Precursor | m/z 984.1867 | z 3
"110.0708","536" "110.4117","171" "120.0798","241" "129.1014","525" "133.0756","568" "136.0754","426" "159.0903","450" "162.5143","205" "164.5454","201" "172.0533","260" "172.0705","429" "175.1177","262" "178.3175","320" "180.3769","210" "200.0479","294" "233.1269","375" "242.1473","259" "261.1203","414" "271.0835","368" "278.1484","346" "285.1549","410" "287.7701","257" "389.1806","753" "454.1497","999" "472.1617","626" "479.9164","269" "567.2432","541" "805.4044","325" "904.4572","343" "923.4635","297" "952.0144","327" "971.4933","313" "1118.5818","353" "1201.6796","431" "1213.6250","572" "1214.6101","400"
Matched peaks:
- 1213.6250: y12
- 172.0705: b2 +NG
- 285.1549: b3 +L
- 1201.6796: b11
- 129.1014: y1-H2O
- 110.0708: immonium H
- 120.0798: immonium F
- 136.0754: immonium Y
Top hit: NGLPKQSVTYIAEHVVGTGSFGVVYQAK at M+1, tentative, 55%; else another sequence or form, tentative, 45%
Measured neutral mass: 2949.538 Da (M+1 peak)

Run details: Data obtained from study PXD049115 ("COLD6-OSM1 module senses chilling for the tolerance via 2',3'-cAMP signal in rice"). The sample was sourced from Oryza sativa. Conditions of this sample: material: seedling; genotype: COLD6ind-GFP transgenic; treatment: chilling 4 °C; time: 1 h chilling, three-leaf stage; extract: anti-GFP co-immunoprecipitation. Cleavage enzyme: trypsin. The peptide ions were fragmented by HCD; the mass spectrometer was Orbitrap Fusion Lumos.